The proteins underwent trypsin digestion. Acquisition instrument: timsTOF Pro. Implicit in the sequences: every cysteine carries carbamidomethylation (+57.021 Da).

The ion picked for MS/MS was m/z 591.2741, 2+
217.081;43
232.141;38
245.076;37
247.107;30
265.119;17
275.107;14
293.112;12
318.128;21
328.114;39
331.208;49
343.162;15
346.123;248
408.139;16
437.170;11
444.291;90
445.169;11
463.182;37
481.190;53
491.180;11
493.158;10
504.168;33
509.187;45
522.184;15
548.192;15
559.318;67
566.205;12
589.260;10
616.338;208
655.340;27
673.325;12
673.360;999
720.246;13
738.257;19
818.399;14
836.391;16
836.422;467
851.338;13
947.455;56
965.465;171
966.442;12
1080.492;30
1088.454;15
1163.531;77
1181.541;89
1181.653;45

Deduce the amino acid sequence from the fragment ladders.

The precursor ion at m/z 591.2741 carries charge 2+, so its neutral mass is 1180.534 Da.

y series read C-terminus first; origin at water plus a proton (19.018):
y2 232.141: +213.123 = tentatively G + R, or N + V, order unknown
y3 331.208: +99.067 = V
y4 444.291: +113.083 = L/I
y5 559.318: +115.027 = D
y6 616.338: +57.020 = G
y7 673.360: +57.022 = G
y8 836.422: +163.062 = Y
y9 965.465: +129.043 = E
y10 1080.492: +115.027 = D
Subtract the last y ion from the whole peptide (MH+): 101.05 = T

The b-ion series, read from the N-terminus, with a start of 1.007 (one proton):
b2 217.081: +216.074 = tentatively D + T, or E + S, order unknown
b3 346.123: +129.042 = E
b4 509.187: +163.064 = Y
b5 566.205: +57.018 = G
b7 738.257: +172.052 = tentatively D + G, order unknown
b8 851.338: +113.081 = L/I
Last b ion to whole peptide (MH+, less water): 312.19 = possibly R + R

Sequence with mass gaps: TDEYGGDLV<213.123>. L = Leu or Ile.

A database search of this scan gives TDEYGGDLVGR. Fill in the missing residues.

GR weighs 213.123, for the gap of 213.123.
The peptide's calculated mass is 1180.536 Da.

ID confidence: confident, 99%
Assigned peaks: 217.081 [b2+]; 232.141 [y2+]; 245.076 [int(DE)]; 265.119 [int(EY-CO)]; 293.112 [int(EY)]; 318.128 [a3+]; 328.114 [b3-H2O+]; 331.208 [y3+]; 343.162 [int(GGDL)]; 346.123 [b3+]; 408.139 [int(DEY)]; 444.291 [y4+]; 481.190 [a4+]; 491.180 [b4-H2O+]; 509.187 [b4+]; 548.192 [b5-H2O+]; 559.318 [y5+]; 566.205 [b5+]; 616.338 [y6+]; 673.360 [y7+]; 720.246 [b7-H2O+]; 738.257 [b7+]; 836.422 [y8+]; 851.338 [b8+]; 947.455 [y9-H2O+]; 965.465 [y9+]; 1080.492 [y10+]; 1181.541 [parent+]